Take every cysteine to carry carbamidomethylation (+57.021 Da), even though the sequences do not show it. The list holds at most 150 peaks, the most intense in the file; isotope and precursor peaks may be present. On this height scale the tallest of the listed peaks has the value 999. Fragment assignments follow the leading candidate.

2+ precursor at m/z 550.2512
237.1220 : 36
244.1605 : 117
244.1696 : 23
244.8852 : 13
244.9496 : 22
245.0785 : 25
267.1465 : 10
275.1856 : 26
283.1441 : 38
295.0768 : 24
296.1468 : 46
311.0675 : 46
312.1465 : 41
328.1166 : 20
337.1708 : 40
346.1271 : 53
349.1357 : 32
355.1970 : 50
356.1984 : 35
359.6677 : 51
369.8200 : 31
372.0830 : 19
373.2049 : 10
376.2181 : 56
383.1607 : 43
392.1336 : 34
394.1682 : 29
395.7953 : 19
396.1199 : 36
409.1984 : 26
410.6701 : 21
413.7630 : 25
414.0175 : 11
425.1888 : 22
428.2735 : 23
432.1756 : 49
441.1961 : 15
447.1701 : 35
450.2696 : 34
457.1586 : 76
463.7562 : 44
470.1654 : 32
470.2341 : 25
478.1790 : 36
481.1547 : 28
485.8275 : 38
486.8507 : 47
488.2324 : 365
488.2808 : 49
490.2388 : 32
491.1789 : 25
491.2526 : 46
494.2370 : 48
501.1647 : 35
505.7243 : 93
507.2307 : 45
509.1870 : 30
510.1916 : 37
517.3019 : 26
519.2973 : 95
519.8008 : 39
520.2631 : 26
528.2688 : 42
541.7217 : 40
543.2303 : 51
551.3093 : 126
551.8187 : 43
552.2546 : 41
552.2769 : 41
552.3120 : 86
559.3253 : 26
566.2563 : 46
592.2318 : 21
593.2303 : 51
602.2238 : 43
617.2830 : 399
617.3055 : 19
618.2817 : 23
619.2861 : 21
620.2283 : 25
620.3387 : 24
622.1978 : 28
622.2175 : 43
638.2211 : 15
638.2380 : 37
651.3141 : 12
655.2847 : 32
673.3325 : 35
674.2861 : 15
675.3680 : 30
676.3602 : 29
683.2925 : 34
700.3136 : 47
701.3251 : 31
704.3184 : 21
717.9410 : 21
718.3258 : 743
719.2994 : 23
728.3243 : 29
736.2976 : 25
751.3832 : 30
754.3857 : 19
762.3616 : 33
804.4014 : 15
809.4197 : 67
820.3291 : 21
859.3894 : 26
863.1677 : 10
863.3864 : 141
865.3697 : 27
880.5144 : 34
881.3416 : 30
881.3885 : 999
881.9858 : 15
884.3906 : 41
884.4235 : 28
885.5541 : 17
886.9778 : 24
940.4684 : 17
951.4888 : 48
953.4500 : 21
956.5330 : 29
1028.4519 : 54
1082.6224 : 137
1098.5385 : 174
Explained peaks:
* 244.1696 = y2
* 245.0785 = internal ED
* 328.1166 = internal TED-H2O
* 346.1271 = internal TED
* 355.1970 = y3-H2O
* 359.6677 = y6^2
* 373.2049 = y3
* 441.1961 = y7^2
* 470.2341 = y4-H2O
* 488.2324 = y4
* 505.7243 = y8-H2O^2
* 509.1870 = internal YTED
* 617.2830 = y5
* 618.2817 = y5 isotope
* 700.3136 = y6-H2O
* 718.3258 = y6
* 863.3864 = y7-H2O
* 881.3885 = y7
* 1028.4519 = y8
Possible identities:
1. AFYTEDEPK - 99%
Formula: C50H70N10O18
Calculated monoisotopic mass: 1098.4870 Da
Backbone bonds with an ion: 7 of 8
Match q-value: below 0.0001
Protein's organism: Brucella abortus
Precursor neutral mass: 1098.488 Da

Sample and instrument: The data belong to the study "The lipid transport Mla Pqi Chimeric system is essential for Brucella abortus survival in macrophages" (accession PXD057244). Biological source: Brucella abortus. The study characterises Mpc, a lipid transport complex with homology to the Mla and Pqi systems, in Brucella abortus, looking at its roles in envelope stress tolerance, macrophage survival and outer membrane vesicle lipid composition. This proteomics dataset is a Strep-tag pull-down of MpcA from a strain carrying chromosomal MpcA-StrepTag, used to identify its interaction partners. Conditions of this sample: material: cell lysate; extract: Strep-tag affinity pull-down of MpcA (MagStrep XT beads). Protease used: trypsin. Spectra were acquired on timsTOF Pro.